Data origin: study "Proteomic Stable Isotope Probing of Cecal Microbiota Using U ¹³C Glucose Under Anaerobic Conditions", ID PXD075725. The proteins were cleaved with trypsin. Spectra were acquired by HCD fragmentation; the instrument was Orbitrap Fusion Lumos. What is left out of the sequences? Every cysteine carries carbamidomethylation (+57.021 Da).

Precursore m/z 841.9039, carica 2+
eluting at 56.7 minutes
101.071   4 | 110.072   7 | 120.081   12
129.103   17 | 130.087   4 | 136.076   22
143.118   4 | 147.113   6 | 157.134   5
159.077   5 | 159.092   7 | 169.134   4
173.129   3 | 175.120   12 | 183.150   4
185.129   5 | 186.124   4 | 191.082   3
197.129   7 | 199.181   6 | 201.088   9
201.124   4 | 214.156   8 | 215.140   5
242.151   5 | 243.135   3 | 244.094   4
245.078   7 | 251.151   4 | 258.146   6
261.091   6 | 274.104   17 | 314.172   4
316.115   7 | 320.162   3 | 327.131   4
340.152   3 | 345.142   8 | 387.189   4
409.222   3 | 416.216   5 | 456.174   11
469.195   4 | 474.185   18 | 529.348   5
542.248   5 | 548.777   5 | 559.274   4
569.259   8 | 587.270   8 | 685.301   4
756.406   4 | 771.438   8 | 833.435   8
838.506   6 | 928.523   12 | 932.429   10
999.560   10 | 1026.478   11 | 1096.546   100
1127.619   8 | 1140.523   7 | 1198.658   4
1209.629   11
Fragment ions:
175.120 → y1 +R
409.222 → y3 +SF
756.406 → y6 +YAL
1096.546 → y10
548.777 → y10 2+
1209.629 → y11 +L
159.077 → b2 +TG
274.104 → b3 +D
345.142 → b4 +A
474.185 → b5 +E
587.270 → b6 +L
327.131 → b4-H2O
456.174 → b5-H2O
569.259 → b6-H2O
559.274 → a6
157.134 → int(AL-CO)
173.129 → int(LS-CO)
185.129 → int(AL)
201.088 → int(AE)
201.124 → int(LS)
215.140 → int(EL-CO)
243.135 → int(EL)
244.094 → int(GDA)
314.172 → int(AEL)
316.115 → int(DAE)
120.081 → F immonium
136.076 → Y immonium
First choice: TGDAELPGGEYALSFR
Confidence: very high, 99%
Could also be: none found
PTMs: none
Chemical formula: C74H111N19O26
Bonds covered: 8 of 15
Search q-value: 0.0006
Neutral mass: 1681.793 Da
Order not shown by the fragments: T1-G2, P7-E10, Y11-L13, S14-F15
Likely also present: QLDEAQAGDNIGALLR, charge 2, m/z 842.44; its peaks: b2 242.151, y5 529.348, y9 928.523, y10 999.560, y11 1127.619, y12 1198.658